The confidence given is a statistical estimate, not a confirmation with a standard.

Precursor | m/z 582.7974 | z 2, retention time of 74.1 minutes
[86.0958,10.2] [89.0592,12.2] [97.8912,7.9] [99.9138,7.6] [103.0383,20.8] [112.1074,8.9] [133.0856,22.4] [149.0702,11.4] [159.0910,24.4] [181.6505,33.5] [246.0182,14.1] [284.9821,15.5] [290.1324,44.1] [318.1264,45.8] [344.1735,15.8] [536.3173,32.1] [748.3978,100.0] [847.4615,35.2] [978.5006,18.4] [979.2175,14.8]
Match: WMVPDLFTR
Estimated confidence: 99%
Modified residues: none
Theoretical neutral mass: 1163.5798 Da
Matched intensity: 63%
Bonds covered: 4 of 8
Neutral mass: 1163.580 Da
Order taken from the database: P4-D5, L6-R9
Annotated peaks:
[86.0958,10.2](immonium L/I) [89.0592,12.2](unknown) [97.8912,7.9](unknown) [99.9138,7.6](unknown) [103.0383,20.8](unknown) [112.1074,8.9](unknown) [133.0856,22.4](unknown) [149.0702,11.4](unknown) [159.0910,24.4](immonium W) [181.6505,33.5](unknown) [246.0182,14.1](unknown) [284.9821,15.5](unknown) [290.1324,44.1](a2+) [318.1264,45.8](b2+) [344.1735,15.8](unknown) [536.3173,32.1](y4+) [748.3978,100.0](y6+) [847.4615,35.2](y7+) [978.5006,18.4](y8+) [979.2175,14.8](unknown)

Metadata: The sample analysed here came from Arabidopsis thaliana. The sample: material: seedlings; time: 1 week old; genotype: wild type; treatment: GFP-Trap pull-down; extract: GFP-Trap immunoprecipitate, on-bead digest. Proteins were cut into peptides with trypsin. These are HCD spectra acquired on Orbitrap Eclipse.